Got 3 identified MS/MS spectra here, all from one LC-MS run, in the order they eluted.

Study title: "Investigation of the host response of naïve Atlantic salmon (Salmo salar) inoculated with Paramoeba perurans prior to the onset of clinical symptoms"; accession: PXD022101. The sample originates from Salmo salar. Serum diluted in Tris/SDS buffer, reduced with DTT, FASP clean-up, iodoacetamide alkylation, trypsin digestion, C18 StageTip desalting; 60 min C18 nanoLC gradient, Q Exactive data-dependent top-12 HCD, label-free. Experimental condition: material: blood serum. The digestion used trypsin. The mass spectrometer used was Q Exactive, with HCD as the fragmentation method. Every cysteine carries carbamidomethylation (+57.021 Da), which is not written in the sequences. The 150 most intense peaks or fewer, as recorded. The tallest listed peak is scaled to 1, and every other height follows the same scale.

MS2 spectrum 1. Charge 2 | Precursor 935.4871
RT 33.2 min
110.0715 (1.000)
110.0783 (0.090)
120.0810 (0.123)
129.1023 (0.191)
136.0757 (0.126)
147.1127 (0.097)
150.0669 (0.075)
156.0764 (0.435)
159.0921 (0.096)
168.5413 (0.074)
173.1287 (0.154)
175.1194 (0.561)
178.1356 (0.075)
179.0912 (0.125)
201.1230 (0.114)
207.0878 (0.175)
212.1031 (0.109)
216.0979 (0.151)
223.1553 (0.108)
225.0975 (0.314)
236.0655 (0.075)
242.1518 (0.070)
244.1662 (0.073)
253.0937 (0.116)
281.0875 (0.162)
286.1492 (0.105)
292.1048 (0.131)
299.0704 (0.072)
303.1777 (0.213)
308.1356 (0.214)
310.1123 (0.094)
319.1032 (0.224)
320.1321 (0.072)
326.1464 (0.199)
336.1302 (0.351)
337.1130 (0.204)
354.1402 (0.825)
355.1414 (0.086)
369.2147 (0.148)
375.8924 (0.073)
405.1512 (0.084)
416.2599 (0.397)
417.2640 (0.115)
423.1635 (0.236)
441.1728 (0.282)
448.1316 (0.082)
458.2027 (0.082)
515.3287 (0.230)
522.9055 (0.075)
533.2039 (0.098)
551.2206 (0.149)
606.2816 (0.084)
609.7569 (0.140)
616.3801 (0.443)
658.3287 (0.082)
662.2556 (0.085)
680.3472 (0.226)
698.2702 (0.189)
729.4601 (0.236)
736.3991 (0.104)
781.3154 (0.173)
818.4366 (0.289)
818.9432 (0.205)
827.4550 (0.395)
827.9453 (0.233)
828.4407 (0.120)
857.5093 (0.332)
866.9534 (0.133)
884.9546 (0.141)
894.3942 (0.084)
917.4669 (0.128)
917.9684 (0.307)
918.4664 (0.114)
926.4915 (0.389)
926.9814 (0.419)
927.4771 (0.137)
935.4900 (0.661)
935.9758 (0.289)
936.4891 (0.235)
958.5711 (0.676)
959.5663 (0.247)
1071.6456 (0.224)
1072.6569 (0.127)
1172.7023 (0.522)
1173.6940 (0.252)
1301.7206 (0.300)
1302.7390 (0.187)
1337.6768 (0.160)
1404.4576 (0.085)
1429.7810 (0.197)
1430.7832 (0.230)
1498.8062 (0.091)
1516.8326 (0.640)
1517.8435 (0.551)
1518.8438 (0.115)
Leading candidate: TN(deam)HSQETLTQITVLQR (probable, 85%)
Explained peaks:
110.0715	immonium H
173.1287	internal-TV-CO
175.1194	y1
201.1230	internal-TV
207.0878	internal-HS-H2O
216.0979	internal-SQ
225.0975	internal-HS
242.1518	internal-QI
253.0937	internal-N(deam)H
286.1492	y2-NH3
303.1777	y2
326.1464	a3
336.1302	b3-H2O
337.1130	b3-NH3
354.1402	b3
355.1414	b3 isotope
416.2599	y3
417.2640	y3 isotope
423.1635	b4-H2O
441.1728	b4
515.3287	y4
551.2206	b5-H2O
616.3801	y5
698.2702	b6
729.4601	y6
781.3154	b7-H2O
818.4366	y14-H2O^2
818.9432	y14-H2O^2 isotope
827.4550	y14^2
857.5093	y7
884.9546	y15^2
894.3942	b8-H2O
926.4915	p-H2O^2
926.9814	p-NH3^2
927.4771	p-NH3^2 isotope
935.4900	p^2
958.5711	y8
959.5663	y8 isotope
1071.6456	y9
1072.6569	y9 isotope
1172.7023	y10
1301.7206	y11
1429.7810	y12
1430.7832	y12 isotope
1498.8062	y13-H2O
1516.8326	y13
1517.8435	y13 isotope
1518.8438	y13 2nd isotope

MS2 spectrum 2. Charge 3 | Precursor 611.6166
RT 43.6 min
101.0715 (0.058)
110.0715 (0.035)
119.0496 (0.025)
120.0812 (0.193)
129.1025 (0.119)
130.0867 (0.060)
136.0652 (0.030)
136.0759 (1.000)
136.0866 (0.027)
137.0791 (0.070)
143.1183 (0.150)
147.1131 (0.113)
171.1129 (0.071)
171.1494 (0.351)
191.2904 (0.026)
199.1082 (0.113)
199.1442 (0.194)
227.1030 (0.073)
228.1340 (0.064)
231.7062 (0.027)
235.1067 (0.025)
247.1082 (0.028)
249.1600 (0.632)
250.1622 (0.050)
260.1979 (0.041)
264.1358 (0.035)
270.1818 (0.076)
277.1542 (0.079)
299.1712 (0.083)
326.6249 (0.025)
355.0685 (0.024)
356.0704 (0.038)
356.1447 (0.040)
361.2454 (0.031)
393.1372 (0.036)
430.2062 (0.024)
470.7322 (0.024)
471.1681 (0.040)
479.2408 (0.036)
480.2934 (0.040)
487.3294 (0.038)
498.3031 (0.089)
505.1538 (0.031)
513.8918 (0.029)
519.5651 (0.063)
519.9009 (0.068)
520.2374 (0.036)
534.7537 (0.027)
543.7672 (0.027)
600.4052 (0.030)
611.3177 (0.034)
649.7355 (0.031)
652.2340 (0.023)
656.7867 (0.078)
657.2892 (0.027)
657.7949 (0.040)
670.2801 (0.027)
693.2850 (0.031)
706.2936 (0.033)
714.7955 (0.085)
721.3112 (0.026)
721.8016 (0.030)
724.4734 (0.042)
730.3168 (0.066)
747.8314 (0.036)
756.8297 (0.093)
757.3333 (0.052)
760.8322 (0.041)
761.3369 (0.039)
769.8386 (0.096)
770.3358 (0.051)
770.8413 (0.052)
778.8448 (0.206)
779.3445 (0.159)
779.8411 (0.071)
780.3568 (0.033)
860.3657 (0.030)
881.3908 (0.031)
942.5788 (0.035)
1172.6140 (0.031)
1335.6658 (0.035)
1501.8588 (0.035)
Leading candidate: LYPEEDESMTILNIK and a potassium ion in place of a proton (+37.956 Da), position not fixed by the fragments (probable, 90%)
Explained peaks:
129.1025	y1-H2O
130.0867	y1-NH3
136.0759	immonium Y
137.0791	immonium Y isotope
147.1131	y1
199.1082	internal-PE-CO
227.1030	internal-PE
228.1340	internal-LN
249.1600	a2
250.1622	a2 isotope
260.1979	y2
277.1542	b2
356.1447	internal-PEE
471.1681	internal-PEED
487.3294	y4
519.5651	y13^3
519.9009	y13^3 isotope
520.2374	y13^3 2nd isotope
534.7537	y9-H2O^2
543.7672	y9^2
600.4052	y5
656.7867	y11-H2O^2
657.2892	y11-H2O^2 isotope
657.7949	y11-H2O^2 2nd isotope
721.3112	y12-H2O^2
721.8016	y12-NH3^2
730.3168	y12^2
769.8386	y13-H2O^2
770.3358	y13-H2O^2 isotope
770.8413	y13-H2O^2 2nd isotope
778.8448	y13^2
779.3445	y13^2 isotope
779.8411	y13^2 2nd isotope
860.3657	y14^2

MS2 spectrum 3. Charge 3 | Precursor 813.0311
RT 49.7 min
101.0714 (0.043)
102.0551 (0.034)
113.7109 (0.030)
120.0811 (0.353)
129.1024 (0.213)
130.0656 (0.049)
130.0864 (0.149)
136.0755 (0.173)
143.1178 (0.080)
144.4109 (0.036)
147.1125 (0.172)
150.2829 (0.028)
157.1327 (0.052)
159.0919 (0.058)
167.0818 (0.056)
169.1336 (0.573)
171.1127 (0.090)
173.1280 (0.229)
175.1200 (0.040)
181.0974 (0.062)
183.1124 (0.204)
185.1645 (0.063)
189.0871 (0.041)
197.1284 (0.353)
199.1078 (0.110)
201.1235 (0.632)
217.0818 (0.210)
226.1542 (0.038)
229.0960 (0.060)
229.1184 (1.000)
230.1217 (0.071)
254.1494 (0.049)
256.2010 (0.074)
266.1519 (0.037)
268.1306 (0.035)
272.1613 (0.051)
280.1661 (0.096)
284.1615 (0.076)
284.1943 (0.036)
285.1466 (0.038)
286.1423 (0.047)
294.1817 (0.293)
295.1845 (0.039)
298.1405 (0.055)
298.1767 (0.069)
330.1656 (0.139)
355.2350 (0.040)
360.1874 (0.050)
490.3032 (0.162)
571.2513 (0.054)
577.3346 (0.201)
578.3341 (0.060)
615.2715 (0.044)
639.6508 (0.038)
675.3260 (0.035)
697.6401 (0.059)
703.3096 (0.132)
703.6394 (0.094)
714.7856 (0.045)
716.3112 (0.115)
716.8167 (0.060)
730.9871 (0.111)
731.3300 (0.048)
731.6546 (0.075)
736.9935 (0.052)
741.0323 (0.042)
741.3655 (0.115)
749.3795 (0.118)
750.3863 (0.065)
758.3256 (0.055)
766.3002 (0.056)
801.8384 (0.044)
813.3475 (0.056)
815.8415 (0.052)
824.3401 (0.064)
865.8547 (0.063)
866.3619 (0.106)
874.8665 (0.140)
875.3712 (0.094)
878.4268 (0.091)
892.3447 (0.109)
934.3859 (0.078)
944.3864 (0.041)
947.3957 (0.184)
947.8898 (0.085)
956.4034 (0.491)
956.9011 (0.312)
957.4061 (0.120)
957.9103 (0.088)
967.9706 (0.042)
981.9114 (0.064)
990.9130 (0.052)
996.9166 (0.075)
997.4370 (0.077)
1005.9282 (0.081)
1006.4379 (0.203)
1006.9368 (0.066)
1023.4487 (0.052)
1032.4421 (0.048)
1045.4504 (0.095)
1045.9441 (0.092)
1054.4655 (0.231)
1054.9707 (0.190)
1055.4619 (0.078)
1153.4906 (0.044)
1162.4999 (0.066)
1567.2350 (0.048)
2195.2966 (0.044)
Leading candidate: IDTPVYTTDMAAELEGDSPVFK with a calcium ion in place of two protons (+37.947 Da) (unlocalised) (probable, 90%)
Explained peaks:
102.0551	immonium E
120.0811	immonium F
129.1024	y1-H2O
130.0864	y1-NH3
136.0755	immonium Y
147.1125	y1
171.1127	internal-TP-CO
181.0974	internal-TP-H2O
189.0871	internal-DT-CO
197.1284	y3^2
199.1078	internal-TP
201.1235	a2
217.0818	internal-DT
229.1184	b2
230.1217	b2 isotope
266.1519	internal-SPV-H2O
280.1661	y5-H2O^2
284.1615	internal-SPV
294.1817	y2
295.1845	y2 isotope
298.1767	internal-TPV
330.1656	b3
490.3032	y4
577.3346	y5
578.3341	y5 isotope
615.2715	y11^2
703.3096	y19^3
703.6394	y19^3 isotope
716.3112	y13^2
716.8167	y13^2 isotope
736.9935	y20^3
749.3795	y7
750.3863	y7 isotope
815.8415	y15-NH3^2
824.3401	y15^2
866.3619	y16-NH3^2
874.8665	y16^2
875.3712	y16^2 isotope
878.4268	y8
947.3957	y17-H2O^2
947.8898	y17-H2O^2 isotope
956.4034	y17^2
956.9011	y17^2 isotope
957.4061	y17^2 2nd isotope
957.9103	y17^2 3rd isotope
1005.9282	y18^2
1045.4504	y19-H2O^2
1045.9441	y19-H2O^2 isotope
1054.4655	y19^2
1054.9707	y19^2 isotope
1153.4906	y21-H2O^2
1162.4999	y21^2